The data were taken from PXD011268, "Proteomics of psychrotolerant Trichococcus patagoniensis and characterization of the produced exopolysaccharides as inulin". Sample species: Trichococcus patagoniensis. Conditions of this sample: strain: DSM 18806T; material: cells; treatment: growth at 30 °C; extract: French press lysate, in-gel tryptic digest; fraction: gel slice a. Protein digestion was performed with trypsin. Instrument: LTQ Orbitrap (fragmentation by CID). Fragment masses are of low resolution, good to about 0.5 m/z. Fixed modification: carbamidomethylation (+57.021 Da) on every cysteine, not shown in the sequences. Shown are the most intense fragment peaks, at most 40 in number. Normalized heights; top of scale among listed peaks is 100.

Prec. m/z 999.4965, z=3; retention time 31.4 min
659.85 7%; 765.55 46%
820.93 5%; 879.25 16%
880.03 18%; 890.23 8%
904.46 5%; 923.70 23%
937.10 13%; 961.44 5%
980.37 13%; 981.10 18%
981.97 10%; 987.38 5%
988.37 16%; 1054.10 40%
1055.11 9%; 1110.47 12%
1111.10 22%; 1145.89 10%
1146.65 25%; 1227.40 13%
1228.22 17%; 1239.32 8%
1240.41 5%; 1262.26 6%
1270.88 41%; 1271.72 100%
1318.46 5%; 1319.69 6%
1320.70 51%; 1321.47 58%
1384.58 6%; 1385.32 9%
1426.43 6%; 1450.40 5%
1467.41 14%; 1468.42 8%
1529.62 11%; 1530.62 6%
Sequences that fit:
#1 NNKVSYAIFSDVEPNPTTDTVNRGTEK | almost certain, 99%
Mods: none | Calculated mass: 2995.4523 Da | Mass error: +5.1 ppm | Backbone bonds with an ion: 14 of 26 | From protein: Aldehyde-alcohol dehydrogenase (C8U37_1337, A0A2T5I843) | Protein positions: 514-540 | Organism: Trichococcus patagoniensis | Measured neutral mass: 2995.468 Da | Order taken from the database: F9-S10, V12-E13, P14-N15, P16-D19, T20-V21, N22-K27
Interpreted peaks:
* 659.85 = y12^2+
* 765.55 = y14^2+
* 820.93 = y15-H2O^2+
* 879.25 = y16^2+ or b16-H2O^2+
* 890.23 = b8
* 904.46 = y8
* 937.10 = y17^2+
* 961.44 = y26^3+
* 980.37 = y18^2+ or b18-H2O^2+
* 1054.10 = y19^2+
* 1110.47 = y20^2+
* 1145.89 = y21^2+
* 1146.65 = b21^2+
* 1227.40 = y22^2+
* 1239.32 = b11
* 1240.41 = b11 M+1
* 1270.88 = y23^2+
* 1318.46 = y12
* 1320.70 = y24^2+
* 1321.47 = b12-NH3
* 1384.58 = y25^2+
* 1450.40 = b13-NH3
* 1467.41 = b13
* 1468.42 = b13 M+1
* 1529.62 = y14
* 1530.62 = y14 M+1